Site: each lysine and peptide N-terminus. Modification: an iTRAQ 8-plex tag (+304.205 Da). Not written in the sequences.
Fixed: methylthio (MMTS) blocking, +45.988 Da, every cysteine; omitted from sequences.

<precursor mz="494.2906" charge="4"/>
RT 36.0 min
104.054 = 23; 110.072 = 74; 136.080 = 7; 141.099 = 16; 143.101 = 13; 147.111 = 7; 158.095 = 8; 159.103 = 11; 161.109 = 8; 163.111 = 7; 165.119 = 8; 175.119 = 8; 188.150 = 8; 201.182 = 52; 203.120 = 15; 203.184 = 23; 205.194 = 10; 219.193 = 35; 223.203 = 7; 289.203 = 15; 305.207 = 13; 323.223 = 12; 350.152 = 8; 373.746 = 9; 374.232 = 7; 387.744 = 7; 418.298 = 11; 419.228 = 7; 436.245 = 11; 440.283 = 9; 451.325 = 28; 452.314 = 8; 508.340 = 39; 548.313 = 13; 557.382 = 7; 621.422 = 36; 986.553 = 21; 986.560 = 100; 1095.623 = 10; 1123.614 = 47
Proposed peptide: LRAEPDHMVLGK (confidence 0.99)
Modifications: only the fixed ones | Calculated mass: 1973.1342 Da | Intensity explained: 52% | Species: Homo sapiens | Neutral mass: 1973.133 Da | Order not shown by the fragments: R2-A3, P5-D6, M8-V9
Annotation: b6 = 986.560 | immonium H = 110.072 | b7 = 1123.614 | y2 = 508.340 | y3 = 621.422 | y1 = 451.325 | immonium M = 104.054 | b3^2 = 323.223 | b1 = 418.298 | a7 = 1095.623 | b4^2 = 387.744 | b2-NH3 = 557.382

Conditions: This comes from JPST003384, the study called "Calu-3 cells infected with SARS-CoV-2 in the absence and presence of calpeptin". The sample was sourced from Homo sapiens. The sample: strain: Calu-3; material: cells. The peptides come from proteins digested with trypsin. The peptides were measured on TripleTOF 5600.